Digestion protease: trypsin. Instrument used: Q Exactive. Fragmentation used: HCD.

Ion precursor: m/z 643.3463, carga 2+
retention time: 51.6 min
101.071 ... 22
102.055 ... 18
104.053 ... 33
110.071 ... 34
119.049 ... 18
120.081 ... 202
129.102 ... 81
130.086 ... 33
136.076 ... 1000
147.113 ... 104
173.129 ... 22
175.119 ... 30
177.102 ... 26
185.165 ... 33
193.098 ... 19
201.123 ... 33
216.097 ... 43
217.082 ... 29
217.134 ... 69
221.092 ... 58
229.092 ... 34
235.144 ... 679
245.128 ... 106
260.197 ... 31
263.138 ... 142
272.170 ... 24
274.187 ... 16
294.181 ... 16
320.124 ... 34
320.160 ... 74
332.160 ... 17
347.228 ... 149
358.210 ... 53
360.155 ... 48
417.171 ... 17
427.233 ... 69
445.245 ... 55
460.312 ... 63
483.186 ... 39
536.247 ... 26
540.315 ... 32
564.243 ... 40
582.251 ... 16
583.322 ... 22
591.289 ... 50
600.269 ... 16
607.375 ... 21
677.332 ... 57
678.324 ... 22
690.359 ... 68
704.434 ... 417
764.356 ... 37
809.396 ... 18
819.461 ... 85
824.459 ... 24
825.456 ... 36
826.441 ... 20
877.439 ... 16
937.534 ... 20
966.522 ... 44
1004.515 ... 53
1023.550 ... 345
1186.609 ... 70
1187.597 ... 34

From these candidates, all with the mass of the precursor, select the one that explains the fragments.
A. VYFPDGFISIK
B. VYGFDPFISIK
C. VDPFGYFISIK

Answer: B
Matched fragment ions of the b and y series: 8 for A, 13 for B and 6 for C.

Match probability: 99%
What each peak is:
ion	m/z
Imm-F	120.081
y1-H2O	129.102
y1-NH3	130.086
Imm-Y	136.076
y1	147.113
internal IS-CO	173.129
internal YG-CO	193.098
internal IS	201.123
internal YG	221.092
a2	235.144
b2-H2O	245.128
y2	260.197
b2	263.138
internal GFD	320.124
b3	320.160
y3	347.228
internal PFI	358.210
internal FDP	360.155
internal PFIS	445.245
y4	460.312
internal YGFD	483.186
b5-H2O	564.243
b5	582.251
y5	607.375
y6	704.434
y7	819.461
y8	966.522
y9	1023.550
y10	1186.609